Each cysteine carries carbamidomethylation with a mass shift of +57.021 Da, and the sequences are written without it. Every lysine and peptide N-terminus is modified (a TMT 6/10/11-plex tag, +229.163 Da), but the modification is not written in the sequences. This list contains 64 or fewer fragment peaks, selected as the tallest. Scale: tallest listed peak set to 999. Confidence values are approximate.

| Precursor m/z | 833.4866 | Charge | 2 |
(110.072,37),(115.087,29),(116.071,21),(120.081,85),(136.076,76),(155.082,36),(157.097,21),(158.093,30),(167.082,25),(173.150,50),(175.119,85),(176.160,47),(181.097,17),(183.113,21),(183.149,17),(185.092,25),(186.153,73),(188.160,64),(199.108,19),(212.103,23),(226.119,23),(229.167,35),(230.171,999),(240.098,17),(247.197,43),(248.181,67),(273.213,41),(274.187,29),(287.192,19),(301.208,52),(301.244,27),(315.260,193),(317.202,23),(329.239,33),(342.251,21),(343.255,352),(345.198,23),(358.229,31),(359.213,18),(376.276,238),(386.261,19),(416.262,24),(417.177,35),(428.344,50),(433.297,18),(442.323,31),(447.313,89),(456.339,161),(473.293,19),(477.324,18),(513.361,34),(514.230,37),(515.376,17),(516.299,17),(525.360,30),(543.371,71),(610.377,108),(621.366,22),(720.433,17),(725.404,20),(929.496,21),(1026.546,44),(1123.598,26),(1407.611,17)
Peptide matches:
  LISPPGFDYAK	0.99
Modified residues: only the fixed ones
Molecular formula: C74[13C]8H126N14[15N]2O20
Theoretical neutral mass: 1664.9543 Da
Matched intensity: 66%
Bond coverage: 9 of 10
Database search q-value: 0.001
Ions assigned:
ion	m/z
y1	376.276
y2	447.313
y3	610.377
y4	725.404
y6	929.496
y7	1026.546
y8	1123.598
b1	343.255
b2	456.339
b3	543.371
b3-H2O	525.360
a1	315.260
a2	428.344
a3	515.376
internal PGFD	417.177
internal PPGFD	514.230
immonium F	120.081
immonium Y	136.076
whole tag	230.171

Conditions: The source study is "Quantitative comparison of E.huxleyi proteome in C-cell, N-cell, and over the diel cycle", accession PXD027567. This one is from Emiliania huxleyi. Proteins were subjected to digestion with trypsin. Instrument: Q Exactive HF (fragmentation by HCD).